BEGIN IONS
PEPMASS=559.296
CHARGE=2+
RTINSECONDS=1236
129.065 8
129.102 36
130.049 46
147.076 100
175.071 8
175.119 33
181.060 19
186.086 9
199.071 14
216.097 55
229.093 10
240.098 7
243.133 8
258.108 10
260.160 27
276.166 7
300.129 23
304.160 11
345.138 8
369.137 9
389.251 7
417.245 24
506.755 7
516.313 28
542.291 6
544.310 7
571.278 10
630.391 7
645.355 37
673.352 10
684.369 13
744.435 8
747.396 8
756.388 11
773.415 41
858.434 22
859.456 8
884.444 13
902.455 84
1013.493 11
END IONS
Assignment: SSLKGAEGQLQ
Confidence: 0.99
Chemical formula: C46H80N14O18; Calculated monoisotopic mass: 1116.5775 Da; Intensity explained: 31%; Cleavages seen: 5 of 10; Source protein: Ribosome biogenesis protein BMS1 homolog (BMS1, Q14692); Protein's organism: Homo sapiens
Assignments: 129.065 y1-H2O, 130.049 y1-NH3, 147.076 y1, 175.071 b2, 240.098 int GAE-H2O, 243.133 y2-NH3, 258.108 int GAE, 260.160 y2, 544.310 b6, 673.352 b7, 858.434 b9
Probably mixed in: SQEQEVLER [z=2] - 175.119 y1, 216.097 b2, 304.160 y2, 345.138 b3, 417.245 y3, 516.313 y4, 645.355 y5, 773.415 y6, 902.455 y7

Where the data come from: Source organism: Homo sapiens. Recorded for this sample: strain: A549; material: cell lysate immunoprecipitate; genotype: FGFR3 overexpression; extract: anti-FLAG immunoprecipitation. Proteins were cut into peptides with trypsin. Acquisition details: instrument Orbitrap Exploris 480, fragmentation HCD.